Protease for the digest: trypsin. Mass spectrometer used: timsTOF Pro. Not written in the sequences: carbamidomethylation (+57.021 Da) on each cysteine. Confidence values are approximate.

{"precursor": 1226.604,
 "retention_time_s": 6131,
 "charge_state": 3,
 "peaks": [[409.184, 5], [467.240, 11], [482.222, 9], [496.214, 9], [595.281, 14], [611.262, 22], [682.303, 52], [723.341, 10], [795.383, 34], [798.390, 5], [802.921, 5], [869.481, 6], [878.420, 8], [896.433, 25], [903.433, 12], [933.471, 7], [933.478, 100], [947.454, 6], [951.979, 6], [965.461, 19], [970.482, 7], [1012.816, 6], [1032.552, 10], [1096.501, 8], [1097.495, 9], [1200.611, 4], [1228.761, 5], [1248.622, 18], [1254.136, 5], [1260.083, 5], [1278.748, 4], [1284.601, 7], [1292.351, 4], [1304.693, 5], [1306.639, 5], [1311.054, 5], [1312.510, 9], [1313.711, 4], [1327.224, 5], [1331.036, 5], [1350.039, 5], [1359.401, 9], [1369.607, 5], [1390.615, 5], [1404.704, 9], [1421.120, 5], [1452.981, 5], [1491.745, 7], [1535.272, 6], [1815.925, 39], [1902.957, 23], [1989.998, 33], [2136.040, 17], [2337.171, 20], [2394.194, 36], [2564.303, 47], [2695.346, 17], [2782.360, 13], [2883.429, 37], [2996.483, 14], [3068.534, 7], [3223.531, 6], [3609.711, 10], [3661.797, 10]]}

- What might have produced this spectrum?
  (pyro)-QELQEALTSMGLGSLFSSPNLSGVSEVPLQVSSM(ox)R, almost certain, 99%

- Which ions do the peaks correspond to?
  y(8) (933.478), b(6) (682.303), y(25) (2564.303), y(17) (1815.925), y(28) (2883.429), y(23) (2394.194), b(7) (795.383), y(19) (1989.998), b(8) (896.433), y(18) (1902.957), b(5) (611.262), y(22) (2337.171), b(9)-18 (965.461), y(11) (1248.622), y(26) (2695.346), y(29) (2996.483), y(5) (595.281), y(27) (2782.360), y(8)^2+ (467.240), y(9) (1032.552), y(6) (723.341), b(4) (482.222), y(13) (1404.704), y(4) (496.214), b(10)-17 (1097.495), b(10)-18 (1096.501), b(8)-18 (878.420), b(12) (1284.601), y(14) (1491.745), y(8)-64 (869.481), y(18)^2+ (951.979), y(3) (409.184), y(24)^2+ (1254.136), y(15)^2+ (802.921)